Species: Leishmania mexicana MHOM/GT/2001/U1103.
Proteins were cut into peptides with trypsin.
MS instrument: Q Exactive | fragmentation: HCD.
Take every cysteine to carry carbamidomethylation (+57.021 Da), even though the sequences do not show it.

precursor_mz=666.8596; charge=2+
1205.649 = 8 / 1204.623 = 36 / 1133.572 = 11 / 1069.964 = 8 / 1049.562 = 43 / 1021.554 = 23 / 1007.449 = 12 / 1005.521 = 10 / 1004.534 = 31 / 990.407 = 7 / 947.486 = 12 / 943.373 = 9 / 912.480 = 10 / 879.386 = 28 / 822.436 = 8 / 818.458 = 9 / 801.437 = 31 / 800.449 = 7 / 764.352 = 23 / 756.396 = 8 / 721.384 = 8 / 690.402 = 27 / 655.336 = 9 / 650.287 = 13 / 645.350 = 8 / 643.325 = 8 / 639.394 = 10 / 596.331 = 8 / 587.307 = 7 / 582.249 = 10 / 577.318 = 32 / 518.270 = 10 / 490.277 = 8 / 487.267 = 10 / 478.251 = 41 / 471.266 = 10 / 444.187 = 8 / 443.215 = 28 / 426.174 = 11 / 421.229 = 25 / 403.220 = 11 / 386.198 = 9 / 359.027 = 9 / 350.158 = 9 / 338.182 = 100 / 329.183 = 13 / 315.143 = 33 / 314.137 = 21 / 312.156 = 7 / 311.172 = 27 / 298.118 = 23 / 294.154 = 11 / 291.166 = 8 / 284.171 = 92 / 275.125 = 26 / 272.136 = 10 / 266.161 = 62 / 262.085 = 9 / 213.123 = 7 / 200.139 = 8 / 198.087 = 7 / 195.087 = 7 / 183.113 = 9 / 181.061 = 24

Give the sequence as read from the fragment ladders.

The uncharged mass of the precursor at m/z 666.8596 (2+) is 1331.705 Da.

With water plus a proton (19.018) as the starting point, the y ladder from the C-terminus reads:
y2 284.171: +265.153 = possibly H + K
y3 421.229: +137.058 = H
y4 478.251: +57.022 = G
y5 577.318: +99.067 = V
y6 690.402: +113.084 = L/I
y7 818.458: +128.056 = Q
y8 1004.534: +186.076 = W
y9 1133.572: +129.038 = E
y10 1204.623: +71.051 = A
What is left from the last y ion to MH+: 128.09 = K

b series (read from the N-terminus; start 1.007, a proton):
b2 200.139: +199.132 = possibly A + K
b3 329.183: +129.044 = E
b5 643.325: +314.142 = possibly Q + W
b6 756.396: +113.071 = L/I
b 912.480: +156.084 = possibly R, or G + V
Mass difference, last b ion to MH+ minus H2O: 402.22 = an unassigned stretch

The steps fix KAEWQLVGH[gap 265.153], where a mass stands for residues that they leave open. Leu and Ile weigh the same, so both are written L.

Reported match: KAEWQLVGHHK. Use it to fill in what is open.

The gap of 265.153 is HK, calculated 265.154.
Peptide mass: 1331.710 Da (calculated).

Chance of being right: 99%
What each peak is: b2-NH3+ (183.113) | int GH (195.087) | b2+ (200.139) | y2-H2O+ (266.161) | int HH (275.125) | y2+ (284.171) | int VGH (294.154) | b3-H2O+ (311.172) | b3-NH3+ (312.156) | int WQ (315.143) | b3+ (329.183) | y3-H2O+ (403.220) | y3+ (421.229) | int EWQ-H2O (426.174) | int EWQ (444.187) | y4+ (478.251) | y5+ (577.318) | b5+ (643.325) | y6+ (690.402) | b6+ (756.396) | y7-NH3+ (801.437) | y7+ (818.458) | b8+ (912.480) | y8+ (1004.534) | a9+ (1021.554) | b9+ (1049.562) | y9+ (1133.572) | y10+ (1204.623)